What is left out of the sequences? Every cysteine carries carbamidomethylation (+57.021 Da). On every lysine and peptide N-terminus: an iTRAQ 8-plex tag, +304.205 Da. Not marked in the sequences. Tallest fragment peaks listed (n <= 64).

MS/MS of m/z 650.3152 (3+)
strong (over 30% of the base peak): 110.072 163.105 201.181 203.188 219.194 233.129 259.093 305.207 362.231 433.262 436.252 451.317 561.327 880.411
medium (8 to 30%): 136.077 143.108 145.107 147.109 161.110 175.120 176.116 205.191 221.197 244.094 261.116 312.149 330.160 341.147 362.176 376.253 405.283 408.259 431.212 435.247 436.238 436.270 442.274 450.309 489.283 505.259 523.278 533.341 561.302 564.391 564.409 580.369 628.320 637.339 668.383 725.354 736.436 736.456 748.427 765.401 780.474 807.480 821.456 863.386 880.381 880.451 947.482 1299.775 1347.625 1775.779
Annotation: 451.317 = y1 +K, 564.409 = y2 +L, 736.456 = y4 +GD, 807.480 = y5 +A, 436.252 = b1 +M, 523.278 = b2 +S, 637.339 = b3 +N, 765.401 = b4 +Q, 880.411 = b5 +D, 863.386 = b5-NH3, 408.259 = a1, 244.094 = internal DAG
Suggested sequence: MSNQDFDAGDLK - confident, 99%
Molecular formula: C69[13C]14H133N21[15N]2O28S
Calculated monoisotopic mass: 1947.9822 Da
Error: -29.9 ppm
Matched intensity: 23%
Cleavages seen: 9 of 11
Measured neutral mass: 1947.924 Da
Residues whose order the peaks leave open: F6-D7, G9-D10

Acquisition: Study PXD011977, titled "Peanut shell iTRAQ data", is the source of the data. Sample species: Arachis hypogaea. Sample details: run type: fraction series; material: shell; extract: high-pH reversed-phase peptide fraction; itraq channels: mixed treatment conditions. The proteins underwent trypsin digestion. The mass spectrometer used for acquisition was TripleTOF 5600.